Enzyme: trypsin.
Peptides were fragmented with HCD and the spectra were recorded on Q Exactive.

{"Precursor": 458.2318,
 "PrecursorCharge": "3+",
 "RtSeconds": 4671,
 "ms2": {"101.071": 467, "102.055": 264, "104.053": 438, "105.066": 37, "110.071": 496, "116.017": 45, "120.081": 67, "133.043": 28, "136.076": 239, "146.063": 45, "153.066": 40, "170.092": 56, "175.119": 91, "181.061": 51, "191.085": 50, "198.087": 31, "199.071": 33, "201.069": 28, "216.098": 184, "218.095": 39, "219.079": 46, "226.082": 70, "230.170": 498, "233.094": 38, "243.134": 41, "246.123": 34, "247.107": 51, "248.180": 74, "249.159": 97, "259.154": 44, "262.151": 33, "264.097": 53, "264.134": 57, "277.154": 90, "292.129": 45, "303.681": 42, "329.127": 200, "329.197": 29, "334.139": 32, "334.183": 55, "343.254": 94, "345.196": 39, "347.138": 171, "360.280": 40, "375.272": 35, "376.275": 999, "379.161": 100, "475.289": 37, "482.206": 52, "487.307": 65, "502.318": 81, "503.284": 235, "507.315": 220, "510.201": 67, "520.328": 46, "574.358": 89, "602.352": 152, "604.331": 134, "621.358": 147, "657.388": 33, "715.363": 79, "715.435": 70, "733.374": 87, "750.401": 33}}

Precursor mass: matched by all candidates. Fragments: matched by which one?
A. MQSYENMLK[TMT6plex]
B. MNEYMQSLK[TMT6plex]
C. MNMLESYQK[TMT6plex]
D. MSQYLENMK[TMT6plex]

Candidate D. The matched b and y ions number 3 for A, 1 for B, 1 for C and 7 for D.

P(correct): 99%
Assignments: immonium Q (101.071); immonium E (102.055); immonium M (104.053); immonium Y (136.076); a2 (191.085); b2-H2O (201.069); b2 (219.079); cleaved tag (230.170); b3-H2O (329.127); b3 (347.138); y1 (376.275); int SQY (379.161); a4 (482.206); y2 (507.315); b4 (510.201); y3-NH3 (604.331); y3 (621.358); y4-NH3 (733.374); y4 (750.401)